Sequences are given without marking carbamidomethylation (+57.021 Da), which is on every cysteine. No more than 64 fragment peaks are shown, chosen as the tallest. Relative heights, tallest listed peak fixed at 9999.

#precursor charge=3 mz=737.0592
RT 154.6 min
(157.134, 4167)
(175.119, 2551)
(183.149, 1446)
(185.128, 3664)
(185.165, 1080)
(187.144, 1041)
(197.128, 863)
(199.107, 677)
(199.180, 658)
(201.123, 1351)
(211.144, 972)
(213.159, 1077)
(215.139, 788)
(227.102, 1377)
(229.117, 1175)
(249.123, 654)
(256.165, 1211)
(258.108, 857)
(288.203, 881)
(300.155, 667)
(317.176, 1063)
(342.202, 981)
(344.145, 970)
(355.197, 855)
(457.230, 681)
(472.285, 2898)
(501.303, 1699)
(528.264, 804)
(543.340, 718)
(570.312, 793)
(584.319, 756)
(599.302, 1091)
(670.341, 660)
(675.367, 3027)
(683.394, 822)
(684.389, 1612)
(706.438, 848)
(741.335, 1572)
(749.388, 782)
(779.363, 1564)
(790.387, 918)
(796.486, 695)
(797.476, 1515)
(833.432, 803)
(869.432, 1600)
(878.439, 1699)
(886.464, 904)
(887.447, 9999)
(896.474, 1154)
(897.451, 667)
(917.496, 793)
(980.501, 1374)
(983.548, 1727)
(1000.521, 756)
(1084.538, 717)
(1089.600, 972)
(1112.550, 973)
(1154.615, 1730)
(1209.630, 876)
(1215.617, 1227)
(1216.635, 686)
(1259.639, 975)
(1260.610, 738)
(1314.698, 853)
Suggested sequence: IAVPIFACQPHFLGADPSIR
How sure: 90%
Elemental formula: C102H157N27O26S | Precursor neutral mass: 2208.156 Da
Annotation:
157.134: a2
175.119: y1
185.128: b2
288.203: y2
472.285: y4
869.432: b16^2+
1000.521: b9
1209.630: y11
1216.635: b11-18

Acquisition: Sample from Schistosoma mansoni. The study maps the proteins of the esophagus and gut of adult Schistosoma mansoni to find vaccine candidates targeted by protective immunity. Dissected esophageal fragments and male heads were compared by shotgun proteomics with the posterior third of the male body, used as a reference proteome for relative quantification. Conditions of this sample: material: male head; time: adult, 45 days after mouse infection; sex: male. Digestion: trypsin.